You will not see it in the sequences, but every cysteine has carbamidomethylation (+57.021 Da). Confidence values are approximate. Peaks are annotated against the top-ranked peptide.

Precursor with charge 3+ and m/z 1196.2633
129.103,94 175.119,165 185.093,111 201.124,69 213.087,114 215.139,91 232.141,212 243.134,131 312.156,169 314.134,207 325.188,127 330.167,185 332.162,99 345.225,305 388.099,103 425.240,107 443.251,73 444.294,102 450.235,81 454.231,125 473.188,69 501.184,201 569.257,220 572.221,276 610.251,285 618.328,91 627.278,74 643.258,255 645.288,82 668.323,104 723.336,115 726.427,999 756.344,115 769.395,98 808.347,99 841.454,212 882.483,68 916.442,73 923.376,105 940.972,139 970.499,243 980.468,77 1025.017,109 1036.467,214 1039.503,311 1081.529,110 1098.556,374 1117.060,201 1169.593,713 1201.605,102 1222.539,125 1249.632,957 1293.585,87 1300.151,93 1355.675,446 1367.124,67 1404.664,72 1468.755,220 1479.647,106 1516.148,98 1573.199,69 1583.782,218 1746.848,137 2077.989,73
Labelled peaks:
175.119,y1
769.395,y6
882.483,y7
1468.755,y12
1583.782,y13
940.972,y16++
1025.017,y18++
1117.060,y20++
1249.632,y23++
1300.151,y24++
618.328,y10-NH3++
723.336,b7-H2O
312.156,LDT-H2O internal
325.188,PLN internal
330.167,LDT internal
450.235,PPAPS internal
454.231,PLNE internal
569.257,PLNED internal
668.323,PLNEDV internal
Plausible peptides: {"TAPLNEDVFTPPAPSPAPSLDTDIQELSEQIHR picked at isotope +1": "probable"}
Mods: none; Monoisotopic mass: 3584.7635 Da; Cleavages seen: 10 of 32; Protein's organism: Homo sapiens; Order not shown by the fragments: T1-F9, P11-A13, P14-S15, P16-A17, P18-L20, T22-E26, S28-H32

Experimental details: The sample is from Homo sapiens. Sample details: material: kidney tissue; method: LC-MS/MS, Q Exactive HF. Digest: trypsin. The method of fragmentation was HCD.